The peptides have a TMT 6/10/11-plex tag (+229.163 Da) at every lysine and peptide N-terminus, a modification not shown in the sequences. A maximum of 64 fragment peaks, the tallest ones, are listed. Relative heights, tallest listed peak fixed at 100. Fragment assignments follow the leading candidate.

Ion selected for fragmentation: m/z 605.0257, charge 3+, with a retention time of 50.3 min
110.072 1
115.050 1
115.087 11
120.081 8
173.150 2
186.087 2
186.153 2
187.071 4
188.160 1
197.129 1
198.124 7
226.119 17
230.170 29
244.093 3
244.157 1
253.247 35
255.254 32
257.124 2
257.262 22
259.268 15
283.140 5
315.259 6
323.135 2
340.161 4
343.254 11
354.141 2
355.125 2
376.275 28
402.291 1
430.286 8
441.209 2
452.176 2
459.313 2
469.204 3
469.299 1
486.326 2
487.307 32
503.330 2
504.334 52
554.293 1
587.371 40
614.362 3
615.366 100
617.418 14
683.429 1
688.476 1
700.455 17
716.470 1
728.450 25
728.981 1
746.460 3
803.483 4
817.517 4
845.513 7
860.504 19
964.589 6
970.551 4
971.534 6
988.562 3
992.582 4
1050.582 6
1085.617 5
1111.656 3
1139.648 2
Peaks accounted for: y1+ = 376.28; y2+ = 504.33; y3+ = 617.42; y4+ = 746.46; y5+ = 803.48; y6+ = 860.50; y7+ = 988.56; y8+ = 1085.62; b1+ = 343.25; b2+ = 430.29; b3+ = 487.31; b4+ = 615.37; b5+ = 728.45; y2-H2O+ = 486.33; y2-NH3++ = 244.16; y7-H2O+ = 970.55; y7-NH3+ = 971.53; b3-H2O+ = 469.30; b9-NH3+ = 1050.58; a1+ = 315.26; a2+ = 402.29; a3+ = 459.31; a4+ = 587.37; a5+ = 700.46; int. GG = 115.05; int. GQ = 186.09; int. GE = 187.07; int. PQ-CO = 198.12; int. PQ = 226.12; int. GGE = 244.09; int. PQG = 283.14; int. PQGG = 340.16; int. PQGGE = 469.20; tag ion = 230.17
Possible peptides:
#1 LSGQIPQGGELQK - almost certain
Modified residues: only the fixed ones
Molecular formula: C74[13C]8H139N19[15N]2O24
Monoisotopic mass: 1812.0511 Da
Error: +2.3 ppm
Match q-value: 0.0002
Observed mass: 1812.055 Da
Residues the ladder does not order: none

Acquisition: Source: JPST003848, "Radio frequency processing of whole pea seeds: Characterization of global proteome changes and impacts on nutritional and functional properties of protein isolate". Origin (species): Lathyrus oleraceus subsp. oleraceus. The sample: material: seed protein isolate. Digestion protease: trypsin. The spectra were recorded on Q Exactive.